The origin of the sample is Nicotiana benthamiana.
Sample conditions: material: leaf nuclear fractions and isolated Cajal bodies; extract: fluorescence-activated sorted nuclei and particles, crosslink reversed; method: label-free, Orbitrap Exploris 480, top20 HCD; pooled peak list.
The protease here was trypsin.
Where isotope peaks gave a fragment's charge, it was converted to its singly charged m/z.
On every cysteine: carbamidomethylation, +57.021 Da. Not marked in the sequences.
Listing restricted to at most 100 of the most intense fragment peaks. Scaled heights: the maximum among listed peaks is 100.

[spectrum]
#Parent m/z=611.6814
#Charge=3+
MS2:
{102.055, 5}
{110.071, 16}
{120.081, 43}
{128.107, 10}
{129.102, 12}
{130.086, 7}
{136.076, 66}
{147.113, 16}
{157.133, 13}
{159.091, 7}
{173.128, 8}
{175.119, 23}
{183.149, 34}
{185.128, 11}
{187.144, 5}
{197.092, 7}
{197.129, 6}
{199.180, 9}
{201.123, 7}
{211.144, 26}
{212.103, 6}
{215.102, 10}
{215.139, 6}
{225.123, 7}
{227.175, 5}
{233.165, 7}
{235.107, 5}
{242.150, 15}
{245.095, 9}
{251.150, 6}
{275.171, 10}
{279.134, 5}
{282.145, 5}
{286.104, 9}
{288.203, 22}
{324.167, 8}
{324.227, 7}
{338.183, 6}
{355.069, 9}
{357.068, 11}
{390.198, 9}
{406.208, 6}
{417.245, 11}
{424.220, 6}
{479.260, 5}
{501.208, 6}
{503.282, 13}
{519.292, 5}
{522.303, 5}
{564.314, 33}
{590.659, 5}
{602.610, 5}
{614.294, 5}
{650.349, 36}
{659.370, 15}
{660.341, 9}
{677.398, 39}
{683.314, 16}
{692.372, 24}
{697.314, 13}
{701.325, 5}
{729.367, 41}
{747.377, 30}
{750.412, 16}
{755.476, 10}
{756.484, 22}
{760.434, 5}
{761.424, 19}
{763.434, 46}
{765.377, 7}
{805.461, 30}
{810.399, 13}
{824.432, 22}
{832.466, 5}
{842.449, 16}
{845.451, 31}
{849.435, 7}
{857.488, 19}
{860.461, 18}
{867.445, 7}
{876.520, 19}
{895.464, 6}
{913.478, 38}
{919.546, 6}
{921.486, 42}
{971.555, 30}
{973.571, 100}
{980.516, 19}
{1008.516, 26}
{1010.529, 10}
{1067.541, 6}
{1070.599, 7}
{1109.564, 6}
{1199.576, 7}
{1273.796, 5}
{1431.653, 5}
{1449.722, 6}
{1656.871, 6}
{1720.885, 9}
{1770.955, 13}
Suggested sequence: SVHPPAASLPLLFIDGAK 0.99
Molecular formula: C86H137N21O23
Calculated mass: 1832.0196 Da
Share of listed intensity explained: 32%
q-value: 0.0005
Protein: Transmembrane protein DDB_G0273707/DDB_G0273361 (LOC107763980, A0A1S3XDX1)
Location: 234-251
Precursor neutral mass: 1832.022 Da
Residues the ladder does not order: S1-H3, P4-A7, G16-A17
Assignments: imm(H) (110.071), imm(F) (120.081), y1-H2O (129.102), y1-NH3 (130.086), y1 (147.113), y2-NH3 (201.123), y3 (275.171), b3 (324.167), LPL internal (324.227), y4 (390.198), PPAAS internal (424.220), b10++ (479.260), y5 (503.282), y6 (650.349), b7 (660.341), b8-H2O (729.367), b8 (747.377), y7 (763.434), a9 (832.466), b9-H2O (842.449), b9 (860.461), y8 (876.520), y9 (973.571), b11 (1070.599)